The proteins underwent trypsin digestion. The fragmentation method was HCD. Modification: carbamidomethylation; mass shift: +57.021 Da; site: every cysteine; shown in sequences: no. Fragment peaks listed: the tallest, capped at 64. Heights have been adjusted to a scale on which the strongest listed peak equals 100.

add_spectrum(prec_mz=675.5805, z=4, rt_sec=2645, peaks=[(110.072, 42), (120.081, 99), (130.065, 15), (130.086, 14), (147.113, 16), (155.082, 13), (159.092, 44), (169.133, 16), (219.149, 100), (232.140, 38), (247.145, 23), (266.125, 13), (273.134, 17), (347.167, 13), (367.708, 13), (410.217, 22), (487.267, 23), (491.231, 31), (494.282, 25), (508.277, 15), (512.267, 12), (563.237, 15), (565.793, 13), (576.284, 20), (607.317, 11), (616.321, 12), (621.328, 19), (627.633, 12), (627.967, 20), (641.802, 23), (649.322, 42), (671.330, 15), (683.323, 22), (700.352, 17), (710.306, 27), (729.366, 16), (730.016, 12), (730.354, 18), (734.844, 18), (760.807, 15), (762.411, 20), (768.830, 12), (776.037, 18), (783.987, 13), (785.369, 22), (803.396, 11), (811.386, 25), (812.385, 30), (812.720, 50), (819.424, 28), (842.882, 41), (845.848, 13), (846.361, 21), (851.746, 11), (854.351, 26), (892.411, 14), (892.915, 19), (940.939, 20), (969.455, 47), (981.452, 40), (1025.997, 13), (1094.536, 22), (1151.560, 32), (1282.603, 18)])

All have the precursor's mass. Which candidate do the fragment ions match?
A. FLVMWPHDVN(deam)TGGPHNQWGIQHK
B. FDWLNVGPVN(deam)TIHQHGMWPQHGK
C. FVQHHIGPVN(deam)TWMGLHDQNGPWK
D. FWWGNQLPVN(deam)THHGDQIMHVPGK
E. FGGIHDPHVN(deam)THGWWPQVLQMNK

Candidate C, FVQHHIGPVN(deam)TWMGLHDQNGPWK.

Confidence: 99%
Annotation: 110.072 = Imm-H, 120.081 = Imm-F, 130.086 = y1-NH3, 147.113 = y1, 155.082 = internal-GP, 159.092 = Imm-W, 219.149 = a2, 247.145 = b2, 266.125 = internal-QH, 410.217 = b7 2+, 487.267 = y4, 491.231 = y8 2+, 508.277 = b9 2+, 512.267 = b4, 565.793 = b10 2+, 576.284 = y10 2+, 607.317 = b11-H2O 2+, 616.321 = b11 2+, 621.328 = a5, 627.633 = y16 3+, 627.967 = y16 3+ M+1, 641.802 = y11 2+, 649.322 = b5, 671.330 = p-NH3 4+, 700.352 = b12-H2O 2+, 729.366 = y6, 730.016 = y19 3+, 730.354 = y19 3+ M+1, 734.844 = y12 2+, 762.411 = b6, 785.369 = y13 2+, 803.396 = b14 2+, 819.424 = b7, 842.882 = y14 2+, 851.746 = b22 3+, 892.411 = y15 2+, 892.915 = y15 2+ M+1, 940.939 = y16 2+, 969.455 = y17 2+, 981.452 = y8, 1025.997 = y18 2+, 1094.536 = y9, 1151.560 = y10, 1282.603 = y11